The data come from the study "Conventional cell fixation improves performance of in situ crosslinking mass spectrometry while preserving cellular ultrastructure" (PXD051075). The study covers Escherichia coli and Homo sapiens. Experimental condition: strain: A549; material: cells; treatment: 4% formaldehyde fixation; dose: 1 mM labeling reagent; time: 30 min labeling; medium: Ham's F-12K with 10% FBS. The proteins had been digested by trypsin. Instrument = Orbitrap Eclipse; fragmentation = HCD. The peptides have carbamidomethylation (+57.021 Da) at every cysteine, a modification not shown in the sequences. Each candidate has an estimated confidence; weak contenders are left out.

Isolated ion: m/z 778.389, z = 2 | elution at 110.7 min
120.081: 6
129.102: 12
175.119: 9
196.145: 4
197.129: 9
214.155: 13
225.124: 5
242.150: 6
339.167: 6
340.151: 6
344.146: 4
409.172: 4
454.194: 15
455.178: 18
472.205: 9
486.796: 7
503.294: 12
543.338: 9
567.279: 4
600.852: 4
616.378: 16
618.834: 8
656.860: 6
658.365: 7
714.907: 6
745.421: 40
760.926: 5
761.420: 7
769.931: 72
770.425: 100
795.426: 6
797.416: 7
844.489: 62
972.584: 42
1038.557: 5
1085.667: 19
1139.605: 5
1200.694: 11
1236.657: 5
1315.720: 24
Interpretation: GDFPTGK(prop)SSFSITR
Confidence in the match: 0.35
Measured neutral mass: 1554.763 Da
Interpreted peaks: y1 (175.119) | y11^2 (618.834) | y7 (797.416) | imm(F) (120.081) | y9 (1038.557) | y11 (1236.657) | y10 (1139.605)